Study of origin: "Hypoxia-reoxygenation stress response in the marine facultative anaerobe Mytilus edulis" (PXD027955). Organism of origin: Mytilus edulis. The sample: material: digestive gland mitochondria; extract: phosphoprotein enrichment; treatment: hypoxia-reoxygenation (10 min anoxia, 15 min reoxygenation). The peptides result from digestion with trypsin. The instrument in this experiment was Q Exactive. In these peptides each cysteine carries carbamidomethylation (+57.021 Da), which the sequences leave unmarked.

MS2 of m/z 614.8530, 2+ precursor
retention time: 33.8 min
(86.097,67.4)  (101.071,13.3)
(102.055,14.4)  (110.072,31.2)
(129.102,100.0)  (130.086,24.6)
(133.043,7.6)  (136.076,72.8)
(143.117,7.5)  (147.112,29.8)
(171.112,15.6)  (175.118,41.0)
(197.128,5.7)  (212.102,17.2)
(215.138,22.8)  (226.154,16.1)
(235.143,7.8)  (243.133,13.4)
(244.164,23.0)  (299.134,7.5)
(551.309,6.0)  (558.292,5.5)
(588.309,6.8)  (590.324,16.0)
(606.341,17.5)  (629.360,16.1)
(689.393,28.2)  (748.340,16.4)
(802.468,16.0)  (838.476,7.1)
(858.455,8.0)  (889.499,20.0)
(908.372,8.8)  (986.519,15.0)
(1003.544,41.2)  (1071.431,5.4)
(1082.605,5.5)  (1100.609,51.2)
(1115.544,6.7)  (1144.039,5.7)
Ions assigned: imm L/I = 86.097, y1 = 175.118, b2 = 226.154, internal PNS = 299.134, y5 = 590.324, precursor-NH3^2 = 606.341, y6 = 689.393, y7 = 802.468, y8 = 889.499, y9-NH3 = 986.519, y9 = 1003.544, y10-H2O = 1082.605, y10 = 1100.609
Leading candidate: KPNSIVSNITR (confidence 0.99)
Mods: none
Theoretical neutral mass: 1227.6935 Da
Backbone bonds with an ion: 7 of 10
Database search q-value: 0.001
Protein match: DDAH (MEDL_20043, A0A8S3RFL5)
Species: Mytilus edulis
Stretches of unproven order: S7-T10